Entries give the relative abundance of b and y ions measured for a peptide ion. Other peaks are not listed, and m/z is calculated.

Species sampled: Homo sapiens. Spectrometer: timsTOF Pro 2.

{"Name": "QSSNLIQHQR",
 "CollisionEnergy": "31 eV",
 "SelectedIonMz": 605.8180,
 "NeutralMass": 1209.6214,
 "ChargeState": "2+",
 "ions": {"303.178": [59, "y2"], "440.236": [62, "y3"], "568.295": [78, "y4"], "643.341": [26, "b6"], "681.379": [100, "y5"], "794.463": [35, "y6"], "908.458": [27, "b8"], "908.506": [52, "y7"], "995.538": [25, "y8"], "1036.517": [29, "b9"], "1082.570": [14, "y9"]}}

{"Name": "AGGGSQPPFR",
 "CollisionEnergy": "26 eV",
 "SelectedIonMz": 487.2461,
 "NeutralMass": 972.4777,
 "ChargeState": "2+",
 "ions": {"243.109": [38, "b4"], "330.141": [37, "b5"], "419.240": [68, "y3"], "458.199": [37, "b6"], "516.293": [100, "y4"], "644.352": [37, "y5"], "731.383": [62, "y6"], "788.405": [47, "y7"], "845.426": [31, "y8"], "902.448": [37, "y9"]}}

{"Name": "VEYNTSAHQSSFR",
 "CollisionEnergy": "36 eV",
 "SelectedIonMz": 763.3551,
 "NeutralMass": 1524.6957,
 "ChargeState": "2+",
 "ions": {"392.182": [27, "b3"], "496.251": [70, "y4"], "624.310": [31, "y5"], "765.341": [58, "b7"], "832.406": [95, "y7"], "902.400": [52, "b8"], "919.438": [100, "y8"], "1020.486": [37, "y9"], "1030.459": [49, "b9"], "1134.529": [31, "y10"], "1297.592": [48, "y11"], "1426.635": [26, "y12"]}}

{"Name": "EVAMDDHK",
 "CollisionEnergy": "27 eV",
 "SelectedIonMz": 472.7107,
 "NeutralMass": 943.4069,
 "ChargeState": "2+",
 "ions": {"229.118": [54, "b2"], "284.172": [65, "y2"], "300.155": [57, "b3"], "399.199": [44, "y3"], "514.226": [36, "y4"], "645.266": [51, "y5"], "716.303": [100, "y6"], "798.309": [33, "b7"], "815.372": [9, "y7"]}}

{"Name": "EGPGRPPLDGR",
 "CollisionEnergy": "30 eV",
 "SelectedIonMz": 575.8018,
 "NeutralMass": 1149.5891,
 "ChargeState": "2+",
 "ions": {"232.140": [56, "y2"], "341.146": [100, "b4"], "347.167": [100, "y3"], "497.247": [12, "b5"], "557.304": [98, "y5"], "654.357": [57, "y6"], "691.352": [43, "b7"], "804.436": [74, "b8"], "919.463": [76, "b9"]}}

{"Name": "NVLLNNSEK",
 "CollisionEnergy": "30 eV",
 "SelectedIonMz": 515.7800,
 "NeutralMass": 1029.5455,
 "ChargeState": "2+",
 "ions": {"214.119": [11, "b2"], "276.155": [13, "y2"], "327.203": [10, "b3"], "363.187": [18, "y3"], "440.287": [14, "b4"], "477.230": [17, "y4"], "591.273": [59, "y5"], "668.373": [8, "b6"], "704.357": [48, "y6"], "817.441": [100, "y7"], "884.447": [4, "b8"], "916.510": [4, "y8"]}}

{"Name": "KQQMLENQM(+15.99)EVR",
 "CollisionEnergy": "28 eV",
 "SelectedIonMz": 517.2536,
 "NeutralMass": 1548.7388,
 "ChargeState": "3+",
 "ions": {"385.219": [75, "b3"], "403.230": [45, "y3"], "500.748": [77, "b8++"], "516.260": [100, "b4"], "550.265": [46, "y4"], "574.265": [76, "b9++"], "629.344": [32, "b5"], "678.324": [62, "y5"], "688.321": [25, "b11++"], "711.329": [21, "y11++"], "758.387": [98, "b6"], "921.409": [36, "y7"], "1000.488": [39, "b8"]}}

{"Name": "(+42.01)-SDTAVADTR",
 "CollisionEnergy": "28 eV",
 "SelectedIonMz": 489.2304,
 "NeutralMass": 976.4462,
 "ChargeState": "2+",
 "ions": {"245.077": [12, "b2"], "276.167": [53, "y2"], "346.124": [13, "b3"], "391.194": [16, "y3"], "417.162": [17, "b4"], "462.231": [37, "y4"], "516.230": [13, "b5"], "561.299": [100, "y5"], "632.336": [82, "y6"], "733.384": [22, "y7"], "848.411": [11, "y8"]}}

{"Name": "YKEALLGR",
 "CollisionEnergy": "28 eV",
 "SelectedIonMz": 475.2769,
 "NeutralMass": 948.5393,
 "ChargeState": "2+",
 "ions": {"292.166": [32, "b2"], "345.224": [23, "y3"], "421.208": [17, "b3"], "458.309": [26, "y4"], "492.245": [19, "b4"], "529.346": [47, "y5"], "658.388": [100, "y6"], "718.413": [16, "b6"], "786.483": [29, "y7"]}}

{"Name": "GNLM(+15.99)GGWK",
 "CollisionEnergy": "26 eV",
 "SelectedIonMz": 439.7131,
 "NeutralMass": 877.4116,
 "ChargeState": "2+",
 "ions": {"285.156": [28, "b3"], "333.192": [48, "y2"], "390.214": [64, "y3"], "432.191": [26, "b4"], "447.235": [100, "y4"], "594.270": [81, "y5"], "707.354": [54, "y6"]}}

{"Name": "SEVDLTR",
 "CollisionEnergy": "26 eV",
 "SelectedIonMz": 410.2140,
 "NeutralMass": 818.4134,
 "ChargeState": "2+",
 "ions": {"217.082": [13, "b2"], "276.167": [18, "y2"], "316.150": [9, "b3"], "389.251": [26, "y3"], "431.177": [8, "b4"], "504.278": [92, "y4"], "603.346": [100, "y5"], "732.389": [7, "y6"]}}

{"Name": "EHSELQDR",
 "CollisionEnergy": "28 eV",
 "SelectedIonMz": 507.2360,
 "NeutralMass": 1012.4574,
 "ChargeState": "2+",
 "ions": {"267.109": [24, "b2"], "354.141": [27, "b3"], "418.204": [8, "y3"], "483.183": [26, "b4"], "531.289": [31, "y4"], "596.267": [20, "b5"], "660.331": [25, "y5"], "724.326": [29, "b6"], "747.363": [100, "y6"], "839.353": [9, "b7"]}}

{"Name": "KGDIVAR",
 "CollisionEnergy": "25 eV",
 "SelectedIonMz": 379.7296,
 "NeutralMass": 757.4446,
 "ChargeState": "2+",
 "ions": {"301.151": [10, "b3"], "345.224": [9, "y3"], "414.235": [10, "b4"], "458.309": [17, "y4"], "513.303": [12, "b5"], "573.336": [16, "y5"], "584.340": [2, "b6"], "630.357": [100, "y6"]}}

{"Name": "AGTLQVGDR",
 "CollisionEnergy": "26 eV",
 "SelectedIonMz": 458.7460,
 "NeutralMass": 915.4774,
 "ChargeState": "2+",
 "ions": {"230.114": [16, "b3"], "290.146": [6, "y2"], "343.198": [11, "b4"], "347.167": [42, "y3"], "446.236": [66, "y4"], "471.256": [11, "b5"], "570.325": [8, "b6"], "574.294": [100, "y5"], "687.378": [52, "y6"], "742.373": [10, "b8"], "788.426": [19, "y7"], "845.448": [12, "y8"]}}